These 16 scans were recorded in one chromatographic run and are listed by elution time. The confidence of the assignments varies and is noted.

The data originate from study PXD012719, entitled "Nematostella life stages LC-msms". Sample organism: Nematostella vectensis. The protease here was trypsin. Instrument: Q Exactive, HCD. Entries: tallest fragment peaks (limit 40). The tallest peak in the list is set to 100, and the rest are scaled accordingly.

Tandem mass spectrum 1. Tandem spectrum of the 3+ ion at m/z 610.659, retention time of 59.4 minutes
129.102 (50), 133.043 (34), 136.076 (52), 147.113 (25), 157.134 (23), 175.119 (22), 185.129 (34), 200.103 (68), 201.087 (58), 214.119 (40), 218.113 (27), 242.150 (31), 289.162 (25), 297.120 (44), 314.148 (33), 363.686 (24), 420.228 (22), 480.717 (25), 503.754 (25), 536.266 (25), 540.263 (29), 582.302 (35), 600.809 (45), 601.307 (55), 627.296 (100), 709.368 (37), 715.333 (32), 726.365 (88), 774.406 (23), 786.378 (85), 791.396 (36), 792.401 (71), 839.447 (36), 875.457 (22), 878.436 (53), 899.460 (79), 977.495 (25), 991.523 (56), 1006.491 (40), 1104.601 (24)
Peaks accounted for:
157.134,a2
175.119,y1
185.129,b2
289.162,y3
314.148,y6^2
363.686,y7^2
420.228,y8^2
540.263,y5
627.296,y6
709.368,y14^2
726.365,y7
839.447,y8
878.436,b9
991.523,b10
1104.601,b11
Rank 1: LAVEHGVDGIIVSNHGGR
How sure: 90%
Other possibilities: LAVDHGVDAIIVSNHGGR, 10%
Molecular formula: C78H128N26O25 | Theoretical neutral mass: 1828.9544 Da | Explained intensity: 37% | Bonds covered: 9 of 17 | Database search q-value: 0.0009 | Observed mass: 1828.955 Da

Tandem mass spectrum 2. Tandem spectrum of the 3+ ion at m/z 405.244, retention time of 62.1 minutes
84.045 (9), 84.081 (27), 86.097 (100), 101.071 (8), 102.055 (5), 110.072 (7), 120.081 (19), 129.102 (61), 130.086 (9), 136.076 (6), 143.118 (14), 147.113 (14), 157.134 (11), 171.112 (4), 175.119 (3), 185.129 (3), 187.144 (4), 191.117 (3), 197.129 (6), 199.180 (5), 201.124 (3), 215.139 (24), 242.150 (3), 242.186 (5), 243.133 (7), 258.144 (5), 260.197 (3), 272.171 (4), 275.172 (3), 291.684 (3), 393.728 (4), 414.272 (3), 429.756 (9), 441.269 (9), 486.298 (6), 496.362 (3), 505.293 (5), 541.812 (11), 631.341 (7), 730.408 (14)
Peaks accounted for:
84.045,imm(Q-NH3)
84.081,imm(K-NH3)
86.097,imm(L/I)
101.071,imm(Q)
157.134,a2
175.119,y1
185.129,b2
272.171,y2
393.728,y7^2
441.269,y8-H2O^2
505.293,y9-H2O^2
Rank 1: ALQLADSLKPR selected as M+2
How sure: 25%
Other possibilities: LANRKKPGMAK, 10%; none of these, 65%
Observed mass: 1212.710 Da (M+2 peak)

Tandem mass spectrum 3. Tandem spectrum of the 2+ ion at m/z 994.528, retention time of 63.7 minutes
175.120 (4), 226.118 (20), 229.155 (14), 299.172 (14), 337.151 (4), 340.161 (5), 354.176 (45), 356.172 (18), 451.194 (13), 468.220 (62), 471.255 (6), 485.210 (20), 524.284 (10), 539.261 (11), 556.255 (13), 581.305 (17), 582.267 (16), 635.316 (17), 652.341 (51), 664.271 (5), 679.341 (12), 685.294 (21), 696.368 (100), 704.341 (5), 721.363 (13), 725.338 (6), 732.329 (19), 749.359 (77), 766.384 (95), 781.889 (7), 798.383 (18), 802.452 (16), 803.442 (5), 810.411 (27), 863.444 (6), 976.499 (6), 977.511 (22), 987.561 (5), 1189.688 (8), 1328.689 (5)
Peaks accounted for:
356.172,b3
485.210,b4
556.255,b5
685.294,b6
798.383,b7
802.452,y7
987.561,y9
Rank 1: AFHEAEITTGKPTC[Carbamidomethyl]LLAK selected as M+1
How sure: 80%
Other possibilities: none of these, 20%
Observed mass: 1987.041 Da (M+1 peak)

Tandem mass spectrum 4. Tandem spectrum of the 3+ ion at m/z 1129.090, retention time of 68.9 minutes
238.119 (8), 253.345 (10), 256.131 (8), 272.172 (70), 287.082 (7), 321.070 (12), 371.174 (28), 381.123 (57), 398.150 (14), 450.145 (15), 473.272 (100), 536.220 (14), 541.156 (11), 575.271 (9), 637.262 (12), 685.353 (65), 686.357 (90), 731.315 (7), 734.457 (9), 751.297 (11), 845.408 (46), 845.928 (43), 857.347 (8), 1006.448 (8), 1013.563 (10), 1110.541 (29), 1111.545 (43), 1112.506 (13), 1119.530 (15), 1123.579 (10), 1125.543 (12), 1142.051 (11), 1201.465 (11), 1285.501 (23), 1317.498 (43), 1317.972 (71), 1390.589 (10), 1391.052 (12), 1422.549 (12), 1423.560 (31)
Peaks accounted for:
381.123,b3
536.220,y4
541.156,b4
637.262,y5
751.297,b6
857.347,y7
1201.465,y10
1317.498,y22^2
1422.549,y24^2
Rank 1: YGC[Carbamidomethyl]C[Carbamidomethyl]PLPSAVC[Carbamidomethyl]C[Carbamidomethyl]ADM[Oxidation]QHC[Carbamidomethyl]C[Carbamidomethyl]PSGYTC[Carbamidomethyl]NDK selected as M+1
How sure: 80%
Other possibilities: YGC[Carbamidomethyl]C[Carbamidomethyl]PLP[Oxidation]SAVC[Carbamidomethyl]C[Carbamidomethyl]ADMQHC[Carbamidomethyl]C[Carbamidomethyl]PSGYTC[Carbamidomethyl]NDK selected as M+1, 5%
Observed mass: 3384.248 Da (M+1 peak)

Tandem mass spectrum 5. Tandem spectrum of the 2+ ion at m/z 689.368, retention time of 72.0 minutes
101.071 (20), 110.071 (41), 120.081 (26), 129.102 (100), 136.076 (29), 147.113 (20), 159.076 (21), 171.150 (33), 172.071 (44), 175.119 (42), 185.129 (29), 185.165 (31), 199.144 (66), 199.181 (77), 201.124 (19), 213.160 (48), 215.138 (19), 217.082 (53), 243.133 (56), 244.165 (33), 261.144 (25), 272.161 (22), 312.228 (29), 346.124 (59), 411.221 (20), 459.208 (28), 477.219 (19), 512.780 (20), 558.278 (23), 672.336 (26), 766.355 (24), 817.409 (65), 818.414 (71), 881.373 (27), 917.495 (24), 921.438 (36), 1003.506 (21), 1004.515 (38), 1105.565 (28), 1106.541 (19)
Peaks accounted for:
171.150,a2
175.119,y1
199.144,b2
312.228,b3
766.355,y7
881.373,y8
Rank 1: VVLALDGSVNSM[Oxidation]R selected as M+1
How sure: 65%
Other possibilities: none of these, 35%
Observed mass: 1376.721 Da (M+1 peak)

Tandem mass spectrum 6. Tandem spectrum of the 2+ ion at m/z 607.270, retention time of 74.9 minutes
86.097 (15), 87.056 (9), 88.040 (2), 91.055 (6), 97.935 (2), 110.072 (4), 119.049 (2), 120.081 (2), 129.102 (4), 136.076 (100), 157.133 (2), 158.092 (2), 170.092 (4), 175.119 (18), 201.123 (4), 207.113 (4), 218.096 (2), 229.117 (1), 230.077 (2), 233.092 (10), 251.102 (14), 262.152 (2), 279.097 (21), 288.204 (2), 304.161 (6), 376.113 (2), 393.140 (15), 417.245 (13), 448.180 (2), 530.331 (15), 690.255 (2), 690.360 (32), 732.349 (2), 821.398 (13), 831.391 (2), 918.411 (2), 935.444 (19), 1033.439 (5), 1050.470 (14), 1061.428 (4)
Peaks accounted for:
86.097,imm(L/I)
87.056,imm(N)
88.040,imm(D)
136.076,imm(Y)
158.092,y1-NH3
175.119,y1
230.077,int. DN
251.102,a2
279.097,b2
304.161,y2
376.113,b3-NH3
393.140,b3
417.245,y3
530.331,y4
690.360,y5
821.398,y6
918.411,y7-NH3
935.444,y7
1033.439,y8-NH3
1050.470,y8
Rank 1: YDNMC[Carbamidomethyl]LLER
How sure: 99%
Molecular formula: C50H80N14O17S2 | Theoretical neutral mass: 1212.5267 Da | Explained intensity: 83% | Bonds covered: 8 of 8 | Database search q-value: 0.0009 | Observed mass: 1212.525 Da

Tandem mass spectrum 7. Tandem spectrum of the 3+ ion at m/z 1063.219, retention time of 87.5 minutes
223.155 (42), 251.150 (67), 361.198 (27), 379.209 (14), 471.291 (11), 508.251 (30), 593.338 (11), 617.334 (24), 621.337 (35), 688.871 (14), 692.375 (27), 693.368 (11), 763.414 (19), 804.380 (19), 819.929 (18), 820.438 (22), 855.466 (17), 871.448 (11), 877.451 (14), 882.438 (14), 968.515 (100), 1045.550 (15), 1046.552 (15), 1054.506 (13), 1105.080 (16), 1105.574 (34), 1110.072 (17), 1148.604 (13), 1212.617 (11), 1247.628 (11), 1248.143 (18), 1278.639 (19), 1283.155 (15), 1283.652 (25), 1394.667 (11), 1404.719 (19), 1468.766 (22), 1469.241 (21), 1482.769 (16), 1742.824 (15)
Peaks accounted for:
223.155,a2
251.150,b2
361.198,b3-H2O
379.209,b3
471.291,y5
508.251,b4
593.338,a5
621.337,b5
692.375,b6
763.414,b7
819.929,y16^2
820.438,y16^2 isotope
877.451,b8
968.515,y10
1105.574,y11
1148.604,b11
1247.628,y25^2
1283.155,y26^2
1283.652,y26^2 isotope
1482.769,y14
Rank 1: HLQEIAANTGLNLGDGVYTLHPQGQSGPAVK selected as M+2
How sure: 75%
Other possibilities: HLQEIAANTGLN[Deamidated]LGDGVYTLHPQGQSGPAVK selected as M+1, 15%
Observed mass: 3186.635 Da (M+2 peak)

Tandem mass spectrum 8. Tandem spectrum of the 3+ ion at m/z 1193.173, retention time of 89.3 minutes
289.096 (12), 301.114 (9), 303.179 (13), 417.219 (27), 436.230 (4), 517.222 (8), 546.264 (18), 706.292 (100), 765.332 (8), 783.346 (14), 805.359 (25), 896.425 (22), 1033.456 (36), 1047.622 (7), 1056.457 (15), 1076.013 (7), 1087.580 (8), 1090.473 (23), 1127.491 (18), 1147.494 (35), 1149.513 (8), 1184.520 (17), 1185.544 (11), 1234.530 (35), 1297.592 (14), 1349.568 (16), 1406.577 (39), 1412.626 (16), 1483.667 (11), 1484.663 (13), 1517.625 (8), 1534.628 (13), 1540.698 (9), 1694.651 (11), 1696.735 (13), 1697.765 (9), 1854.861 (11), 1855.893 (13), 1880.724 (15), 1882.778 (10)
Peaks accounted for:
289.096,int. C[Carbamidomethyl]Q
301.114,int. QGD
303.179,y3
417.219,y4
436.230,b4
517.222,y9^2
546.264,y5
706.292,y6
765.332,b7-H2O
783.346,b7
805.359,y7
896.425,b8
1033.456,y9
1056.457,b9
1090.473,y10
1127.491,b10
1147.494,y11
1184.520,b11
1234.530,y12
1297.592,b12
1349.568,y13
1406.577,y14
1412.626,b13
1483.667,b14
1484.663,b14 isotope
1517.625,y15-NH3
1534.628,y15
1540.698,b15
1694.651,y16
1880.724,y18
Rank 1: GQIHESMLC[Carbamidomethyl]AGLDAGGVDAC[Carbamidomethyl]QGDSGGPMVC[Carbamidomethyl]ENAGR selected as M+1
How sure: 99%
Molecular formula: C140H226N46O54S5 | Theoretical neutral mass: 3575.4956 Da | Explained intensity: 86% | Bonds covered: 24 of 34 | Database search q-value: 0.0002 | Observed mass: 3576.497 Da (M+1 peak)

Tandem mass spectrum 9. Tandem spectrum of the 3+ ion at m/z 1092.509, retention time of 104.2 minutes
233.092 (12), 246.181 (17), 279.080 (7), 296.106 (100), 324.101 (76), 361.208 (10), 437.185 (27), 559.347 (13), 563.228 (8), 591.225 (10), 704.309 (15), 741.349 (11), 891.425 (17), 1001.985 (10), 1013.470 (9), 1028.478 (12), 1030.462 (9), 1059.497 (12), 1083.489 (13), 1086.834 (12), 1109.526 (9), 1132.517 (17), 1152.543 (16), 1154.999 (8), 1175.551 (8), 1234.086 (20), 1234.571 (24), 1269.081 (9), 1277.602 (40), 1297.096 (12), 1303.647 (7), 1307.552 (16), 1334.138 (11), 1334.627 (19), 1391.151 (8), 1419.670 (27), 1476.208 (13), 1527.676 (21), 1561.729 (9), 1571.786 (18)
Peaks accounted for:
246.181,y2
296.106,a2
324.101,b2
361.208,y3
437.185,b3
559.347,y5
591.225,b5-NH3
704.309,b6-NH3
891.425,y8
1001.985,y17^2
1028.478,y9
1059.497,y18^2
1152.543,y20^2
1175.551,y10
1234.086,y21^2
1269.081,y22-NH3^2
1277.602,y22^2
1303.647,y11
1334.138,y23^2
1391.151,y24^2
1419.670,y25^2
1476.208,y26^2
1561.729,y13
Rank 1: C[Carbamidomethyl]YIGNLSYSVDEQALEEKFHGC[Carbamidomethyl]DVVDVK selected as M+1
How sure: 99%
Molecular formula: C142H216N36O49S2 | Theoretical neutral mass: 3273.4958 Da | Explained intensity: 68% | Bonds covered: 17 of 27 | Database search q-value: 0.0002 | Observed mass: 3274.505 Da (M+1 peak)

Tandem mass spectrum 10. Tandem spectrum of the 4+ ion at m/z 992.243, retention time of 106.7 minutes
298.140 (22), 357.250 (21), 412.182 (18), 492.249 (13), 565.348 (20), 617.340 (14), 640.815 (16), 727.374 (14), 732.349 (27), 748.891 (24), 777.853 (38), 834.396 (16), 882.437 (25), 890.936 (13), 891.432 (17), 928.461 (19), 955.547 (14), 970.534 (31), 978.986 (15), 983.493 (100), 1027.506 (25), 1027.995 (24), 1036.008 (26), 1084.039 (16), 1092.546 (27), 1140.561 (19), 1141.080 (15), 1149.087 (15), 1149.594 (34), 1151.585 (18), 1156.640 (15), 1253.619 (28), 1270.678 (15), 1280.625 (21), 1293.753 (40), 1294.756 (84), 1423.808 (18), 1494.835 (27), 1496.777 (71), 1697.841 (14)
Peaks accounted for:
298.140,int. PAE
357.250,y3
412.182,int. NPAE
492.249,b9^2
565.348,y5
617.340,b6-H2O
640.815,b12^2
748.891,y13^2
777.853,b14^2
834.396,b15^2
890.936,b16^2
891.432,b16^2 isotope
928.461,y17^2
970.534,y8
978.986,y18^2
983.493,b9
1036.008,y19^2
1084.039,y20-NH3^2
1092.546,y20^2
1149.087,y21^2
1149.594,y21^2 isotope
1151.585,b11
1156.640,y10
1270.678,y11
1280.625,b12
1496.777,y13
1697.841,y15
Rank 1: TPVHSLSFNPAENC[Carbamidomethyl]ILLNTSASNPENSVYELHAIPK selected as M+2
How sure: 90%
Molecular formula: C174H271N47O57S | Theoretical neutral mass: 3962.9473 Da | Explained intensity: 65% | Bonds covered: 16 of 35 | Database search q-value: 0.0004 | Observed mass: 3964.943 Da (M+2 peak)

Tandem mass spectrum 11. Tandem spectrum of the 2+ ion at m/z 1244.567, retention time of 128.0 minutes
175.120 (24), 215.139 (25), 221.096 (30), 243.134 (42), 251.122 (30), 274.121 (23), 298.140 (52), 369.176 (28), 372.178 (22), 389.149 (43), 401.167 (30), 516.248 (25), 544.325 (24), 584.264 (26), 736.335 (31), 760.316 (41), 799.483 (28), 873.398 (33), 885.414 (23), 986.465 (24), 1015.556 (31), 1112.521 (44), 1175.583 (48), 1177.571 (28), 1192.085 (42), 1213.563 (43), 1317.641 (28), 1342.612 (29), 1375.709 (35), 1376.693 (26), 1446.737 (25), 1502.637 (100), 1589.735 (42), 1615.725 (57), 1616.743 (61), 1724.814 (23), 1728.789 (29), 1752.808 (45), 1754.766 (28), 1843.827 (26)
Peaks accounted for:
215.139,a2
221.096,y2
243.134,b2
274.121,int. C[Carbamidomethyl]L
298.140,int. PEA
369.176,int. PEAA
372.178,b3
389.149,int. C[Carbamidomethyl]LD
516.248,int. LLC[Carbamidomethyl]E
736.335,y7
760.316,b6
873.398,b7
1112.521,y10
1213.563,y11
1342.612,y12
1502.637,y13
1589.735,b13
1615.725,y14
1728.789,y15
1752.808,b14
1843.827,y16
Rank 1: LEEC[Carbamidomethyl]LDLLC[Carbamidomethyl]ETGRYPEAAFMA
How sure: 99%
Molecular formula: C107H166N26O36S3 | Theoretical neutral mass: 2487.1120 Da | Explained intensity: 58% | Bonds covered: 12 of 20 | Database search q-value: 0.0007 | Observed mass: 2487.119 Da

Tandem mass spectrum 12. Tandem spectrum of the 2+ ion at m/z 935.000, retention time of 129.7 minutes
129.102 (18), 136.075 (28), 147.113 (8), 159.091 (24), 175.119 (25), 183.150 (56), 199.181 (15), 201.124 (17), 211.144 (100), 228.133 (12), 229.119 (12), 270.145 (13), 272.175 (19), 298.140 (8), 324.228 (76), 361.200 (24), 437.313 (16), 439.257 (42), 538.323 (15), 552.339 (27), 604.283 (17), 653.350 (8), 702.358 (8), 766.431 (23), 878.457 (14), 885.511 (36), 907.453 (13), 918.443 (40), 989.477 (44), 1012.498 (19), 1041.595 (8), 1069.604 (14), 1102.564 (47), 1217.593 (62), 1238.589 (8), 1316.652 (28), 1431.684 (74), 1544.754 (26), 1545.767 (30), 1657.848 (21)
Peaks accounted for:
159.091,imm(W)
175.119,y1
183.150,a2
201.124,int. ID-CO
211.144,b2
228.133,int. NI
229.119,int. ID
324.228,b3
361.200,y2
437.313,b4
439.257,int. PLID
538.323,int. PLIDV
552.339,b5
604.283,y4
653.350,int. PLIDVD
766.431,b7
918.443,y7
989.477,y8
1102.564,y9
1217.593,y10
1316.652,y11
1431.684,y12
1544.754,y13
1545.767,y13 isotope
1657.848,y14
Rank 1: LPLIDVDLASNINEWR selected as M+1
How sure: 99%
Molecular formula: C84H134N22O26 | Theoretical neutral mass: 1866.9840 Da | Explained intensity: 79% | Bonds covered: 11 of 15 | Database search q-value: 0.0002 | Observed mass: 1867.985 Da (M+1 peak)

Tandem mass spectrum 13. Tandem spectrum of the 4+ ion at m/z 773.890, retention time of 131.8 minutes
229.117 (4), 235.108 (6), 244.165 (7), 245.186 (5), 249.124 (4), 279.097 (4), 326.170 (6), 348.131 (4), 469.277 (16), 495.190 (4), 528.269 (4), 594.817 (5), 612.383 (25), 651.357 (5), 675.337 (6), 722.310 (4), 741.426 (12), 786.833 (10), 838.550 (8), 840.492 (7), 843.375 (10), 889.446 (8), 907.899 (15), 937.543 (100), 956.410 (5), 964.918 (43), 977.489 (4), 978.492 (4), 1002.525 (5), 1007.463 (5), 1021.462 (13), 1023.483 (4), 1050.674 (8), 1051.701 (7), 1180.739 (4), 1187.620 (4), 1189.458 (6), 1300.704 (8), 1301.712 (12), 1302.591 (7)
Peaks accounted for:
229.117,int. DL
235.108,int. FS
279.097,b2
326.170,int. PVE
469.277,y8^2
612.383,y5
722.310,b12^2
741.426,y6
786.833,b13^2
840.492,y7
843.375,b14^2
907.899,b15^2
937.543,y8
956.410,b16-NH3^2
964.918,b16^2
1021.462,b17^2
Rank 1: YDLDKDGRFSMDELENILPVEPNLLR selected as M+1
How sure: 90%
Molecular formula: C136H215N35O45S | Theoretical neutral mass: 3090.5332 Da | Explained intensity: 67% | Bonds covered: 11 of 25 | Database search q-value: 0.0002 | Observed mass: 3091.531 Da (M+1 peak)

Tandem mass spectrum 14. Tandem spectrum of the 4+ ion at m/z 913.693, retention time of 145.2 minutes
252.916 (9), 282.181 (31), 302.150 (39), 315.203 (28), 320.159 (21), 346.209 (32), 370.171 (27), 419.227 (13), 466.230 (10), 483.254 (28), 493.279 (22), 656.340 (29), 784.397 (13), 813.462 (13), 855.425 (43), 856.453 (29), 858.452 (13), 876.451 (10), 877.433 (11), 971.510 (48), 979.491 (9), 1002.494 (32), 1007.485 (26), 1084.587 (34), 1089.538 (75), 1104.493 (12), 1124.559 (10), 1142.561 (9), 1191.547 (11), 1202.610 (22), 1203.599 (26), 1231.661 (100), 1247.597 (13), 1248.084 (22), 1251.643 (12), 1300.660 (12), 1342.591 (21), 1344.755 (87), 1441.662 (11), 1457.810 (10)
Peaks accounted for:
320.159,y5-NH3^2
346.209,y3
419.227,int. ISFA
493.279,y4
656.340,y5
784.397,y6
855.425,y7
858.452,b8-H2O
876.451,b8
1002.494,y8
1007.485,b9
1089.538,y9
1202.610,y10
Rank 1: LATYLGAWMPTDNKDGALDEGEVISFAQYFAQK selected as M+2
How sure: 60%
Other possibilities: LATYLGAWMPTDN[Deamidated]KDGALDEGEVISFAQYFAQK selected as M+1, 30%
Observed mass: 3650.743 Da (M+2 peak)

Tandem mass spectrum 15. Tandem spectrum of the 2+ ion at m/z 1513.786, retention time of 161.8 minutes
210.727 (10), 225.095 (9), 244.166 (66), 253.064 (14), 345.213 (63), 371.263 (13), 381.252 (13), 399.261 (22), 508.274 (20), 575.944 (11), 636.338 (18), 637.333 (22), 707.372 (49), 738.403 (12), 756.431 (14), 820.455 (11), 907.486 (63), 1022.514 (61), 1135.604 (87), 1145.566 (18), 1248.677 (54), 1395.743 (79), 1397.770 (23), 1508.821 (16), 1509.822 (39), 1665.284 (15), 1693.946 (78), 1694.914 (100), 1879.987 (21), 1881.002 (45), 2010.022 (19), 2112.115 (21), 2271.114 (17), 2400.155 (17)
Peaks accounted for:
244.166,y2
345.213,y3
371.263,a4
381.252,b4-H2O
399.261,b4
508.274,y4
636.338,y5
707.372,y6
738.403,b7-NH3
820.455,y7
907.486,y8
1022.514,y9
1135.604,y10
1145.566,b10
1248.677,y11
1395.743,y12
1508.821,y13
1509.822,y13 isotope
1694.914,y15
1881.002,y16
2010.022,y17
2271.114,y19
2400.155,y20
Rank 1: LLTALNEC[Carbamidomethyl]TEWGQ[Deamidated]IFILDSLAQYTPK selected as M+1
How sure: 90%
Molecular formula: C138H213N31O43S | Theoretical neutral mass: 3024.5154 Da | Explained intensity: 79% | Bonds covered: 18 of 25 | Observed mass: 3025.557 Da (M+1 peak)

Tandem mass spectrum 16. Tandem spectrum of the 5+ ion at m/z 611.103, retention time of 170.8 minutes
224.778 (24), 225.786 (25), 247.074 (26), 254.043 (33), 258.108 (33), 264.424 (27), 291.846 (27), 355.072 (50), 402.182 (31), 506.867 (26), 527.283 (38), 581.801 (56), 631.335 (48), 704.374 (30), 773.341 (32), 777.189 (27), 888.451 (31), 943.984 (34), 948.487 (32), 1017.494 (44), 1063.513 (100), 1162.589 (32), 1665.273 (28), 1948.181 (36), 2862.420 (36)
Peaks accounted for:
247.074,int. MD
258.108,int. EQ
402.182,int. QLC[Carbamidomethyl]
527.283,b5
581.801,y9^2
631.335,y10^2
704.374,y5
773.341,b7
888.451,y14^2
943.984,y15-NH3^2
948.487,y7
1017.494,b9
1063.513,y8
1162.589,y9
Rank 1: LLGNEMDMIEQLC[Carbamidomethyl]QLVVDMLEYHKK selected as M+2
How sure: 50%
Other possibilities: LLGNEMDMIEQ[Deamidated]LC[Carbamidomethyl]QLVVDMLEYHKK selected as M+1, 35%; LLGNEMDMIEQLC[Carbamidomethyl]Q[Deamidated]LVVDMLEYHKK selected as M+1, 5%
Observed mass: 3050.479 Da (M+2 peak)